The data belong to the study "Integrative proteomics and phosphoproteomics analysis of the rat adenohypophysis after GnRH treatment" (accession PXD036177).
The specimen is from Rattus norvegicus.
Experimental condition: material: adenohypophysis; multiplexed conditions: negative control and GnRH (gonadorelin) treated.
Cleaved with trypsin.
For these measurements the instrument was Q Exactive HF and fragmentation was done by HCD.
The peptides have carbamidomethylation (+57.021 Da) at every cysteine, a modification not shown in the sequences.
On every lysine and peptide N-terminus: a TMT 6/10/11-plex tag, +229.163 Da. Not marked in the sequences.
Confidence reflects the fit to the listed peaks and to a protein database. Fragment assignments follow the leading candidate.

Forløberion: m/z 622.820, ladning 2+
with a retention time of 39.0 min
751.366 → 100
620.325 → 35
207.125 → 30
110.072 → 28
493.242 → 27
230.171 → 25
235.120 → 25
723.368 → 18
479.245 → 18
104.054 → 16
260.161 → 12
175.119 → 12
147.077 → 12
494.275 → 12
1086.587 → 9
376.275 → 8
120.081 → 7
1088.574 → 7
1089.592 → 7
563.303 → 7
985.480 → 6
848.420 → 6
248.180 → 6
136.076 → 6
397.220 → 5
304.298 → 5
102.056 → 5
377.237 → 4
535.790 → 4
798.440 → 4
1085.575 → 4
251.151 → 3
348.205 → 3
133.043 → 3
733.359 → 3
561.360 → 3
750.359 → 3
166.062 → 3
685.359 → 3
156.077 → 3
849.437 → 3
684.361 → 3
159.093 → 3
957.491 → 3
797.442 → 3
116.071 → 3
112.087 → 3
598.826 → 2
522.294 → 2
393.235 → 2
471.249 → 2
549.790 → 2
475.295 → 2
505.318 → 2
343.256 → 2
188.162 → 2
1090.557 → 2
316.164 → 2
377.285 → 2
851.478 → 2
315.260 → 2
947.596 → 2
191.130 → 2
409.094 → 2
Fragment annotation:
immonium E: 102.056
immonium M: 104.054
immonium H: 110.072
immonium F: 120.081
y1: 147.077
internal-PH-CO: 207.125
cleaved tag: 230.171
internal-PH: 235.120
internal-HL: 251.151
y2: 260.161
internal-PHL: 348.205
b1: 377.237
y3: 397.220
internal-MPHL: 479.245
b7^2+: 493.242
y4: 494.275
b8^2+: 549.790
b3: 563.303
b4: 620.325
a5: 723.368
b5-H2O: 733.359
b5: 751.366
b6: 848.420
b7: 985.480
Best hit: FGEGMPHLQ 0.99
Modified residues: only the fixed ones
Chemical formula: C53[13C]4H86N13[15N]O15S
Calculated mass: 1243.6222 Da
Explained intensity: 74%
Bonds covered: 7 of 8
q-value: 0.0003
Protein: Protein deacetylase HDAC6 (Hdac6, A0A8I6GM68)